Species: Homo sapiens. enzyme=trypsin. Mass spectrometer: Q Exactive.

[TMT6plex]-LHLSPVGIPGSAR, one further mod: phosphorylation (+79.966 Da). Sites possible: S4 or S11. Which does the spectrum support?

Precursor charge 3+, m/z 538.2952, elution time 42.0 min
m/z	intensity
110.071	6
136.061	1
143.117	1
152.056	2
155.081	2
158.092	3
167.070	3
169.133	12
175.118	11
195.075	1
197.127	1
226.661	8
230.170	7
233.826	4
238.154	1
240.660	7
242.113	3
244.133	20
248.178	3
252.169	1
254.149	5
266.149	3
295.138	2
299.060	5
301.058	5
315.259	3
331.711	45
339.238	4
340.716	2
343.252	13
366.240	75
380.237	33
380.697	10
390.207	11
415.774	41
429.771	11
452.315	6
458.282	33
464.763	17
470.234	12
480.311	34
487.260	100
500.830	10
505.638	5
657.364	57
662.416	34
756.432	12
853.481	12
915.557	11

The site that agrees with y5++ at 244.133, y5+ at 487.260 and y7+ at 657.364 is S4 and not S11. Modification site S4, peptide [TMT6plex]-LHLS[Phospho]PVGIPGSAR.

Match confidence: 99%
Fragment annotation:
110.071  imm. H
155.081  int. PG
158.092  y1-NH3+
169.133  int. PV-CO
175.118  y1+
197.127  int. PV
230.170  intact tag
240.660  b2++
242.113  int. PGS
244.133  y5++
254.149  int. PVG
315.259  a1+
331.711  b4-H3PO4++
343.252  b1+
380.237  b5-H3PO4++
380.697  b4++
390.207  y4+
429.771  b6-H3PO4++
452.315  a2+
458.282  b7-H3PO4++
470.234  y5-NH3+
480.311  b2+
487.260  y5+
505.638  precursor-H3PO4+++
657.364  y7+
662.416  b4-H3PO4+
756.432  y8+
853.481  y9+
915.557  b7-H3PO4+